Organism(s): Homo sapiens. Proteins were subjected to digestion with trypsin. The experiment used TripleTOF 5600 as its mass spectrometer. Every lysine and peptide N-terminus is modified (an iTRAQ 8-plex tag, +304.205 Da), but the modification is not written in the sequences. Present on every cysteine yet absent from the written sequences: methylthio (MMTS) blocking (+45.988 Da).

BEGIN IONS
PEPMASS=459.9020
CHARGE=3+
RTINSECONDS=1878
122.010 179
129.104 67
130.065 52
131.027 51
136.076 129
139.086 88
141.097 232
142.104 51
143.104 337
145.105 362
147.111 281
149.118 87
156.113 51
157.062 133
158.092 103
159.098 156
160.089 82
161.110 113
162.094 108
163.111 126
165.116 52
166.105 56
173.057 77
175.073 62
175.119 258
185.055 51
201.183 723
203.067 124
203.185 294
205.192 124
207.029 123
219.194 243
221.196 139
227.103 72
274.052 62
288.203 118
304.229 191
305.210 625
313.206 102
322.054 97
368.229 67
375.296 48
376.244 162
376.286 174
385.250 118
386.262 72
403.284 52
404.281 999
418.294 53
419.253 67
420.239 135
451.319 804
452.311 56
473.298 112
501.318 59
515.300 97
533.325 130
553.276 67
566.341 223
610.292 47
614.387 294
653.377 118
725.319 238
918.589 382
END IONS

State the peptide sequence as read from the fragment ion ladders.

The uncharged mass of the precursor at m/z 459.9020 (3+) is 1376.684 Da.

From a start of water plus a proton (19.018), the y ions read from the C-terminal end:
y1 451.319: +432.301 = K(+304.21)
y2 566.341: +115.022 = D
y3 653.377: +87.036 = S
From the last y ion to the whole peptide (MH+): 724.31 = unidentified residues

b ions, from the N-terminus, starting at a proton (1.007):
b1 404.281: +403.274 = V with the terminal +304.21
b2 553.276: +148.995 = C(+45.99)
b3 610.292: +57.016 = G
b4 725.319: +115.027 = D
From the last b ion up to MH+ less water: 634.36 = unidentified residues

The peptide comes out as VCGDSDK, calculated mass 1376.689 Da.

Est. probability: 0.99
Assignments:
- y1, 451.319
- y2, 566.341
- y3, 653.377
- b1, 404.281
- b2, 553.276
- b3, 610.292
- b4, 725.319
- a1, 376.286
- internal-CGD, 322.054
- intact tag, 305.210